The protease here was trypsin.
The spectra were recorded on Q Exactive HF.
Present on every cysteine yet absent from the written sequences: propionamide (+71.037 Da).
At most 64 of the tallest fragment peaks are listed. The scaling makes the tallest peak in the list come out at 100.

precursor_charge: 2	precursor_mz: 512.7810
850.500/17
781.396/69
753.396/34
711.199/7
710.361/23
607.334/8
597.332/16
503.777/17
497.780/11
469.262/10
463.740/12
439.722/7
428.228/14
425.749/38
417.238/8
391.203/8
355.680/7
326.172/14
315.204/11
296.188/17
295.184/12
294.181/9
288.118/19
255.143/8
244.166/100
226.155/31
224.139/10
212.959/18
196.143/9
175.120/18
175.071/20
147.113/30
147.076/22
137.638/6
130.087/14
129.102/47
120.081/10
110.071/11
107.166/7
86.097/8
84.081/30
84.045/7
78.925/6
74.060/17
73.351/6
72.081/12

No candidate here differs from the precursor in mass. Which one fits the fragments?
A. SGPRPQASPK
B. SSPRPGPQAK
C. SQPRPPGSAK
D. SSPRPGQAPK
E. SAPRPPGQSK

D
b and y ions matched to peaks: 6 for A, 8 for B, 3 for C, 14 for D and 4 for E.

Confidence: very strong, 99%
Peak identities: 84.045 (immonium Q-NH3); 84.081 (immonium K-NH3); 129.102 (y1-H2O+); 130.087 (y1-NH3+); 147.076 (a2+); 147.113 (y1+); 175.071 (b2+); 226.155 (y2-H2O+); 244.166 (y2+); 315.204 (y3+); 355.680 (b7++); 391.203 (b8++); 417.238 (y8-NH3++); 425.749 (y8++); 428.228 (b4+); 439.722 (b9++); 469.262 (y9++); 503.777 (precursor-H2O++); 597.332 (y6+); 607.334 (internal PRPGQA); 710.361 (b7+); 753.396 (a8+); 781.396 (b8+); 850.500 (y8+)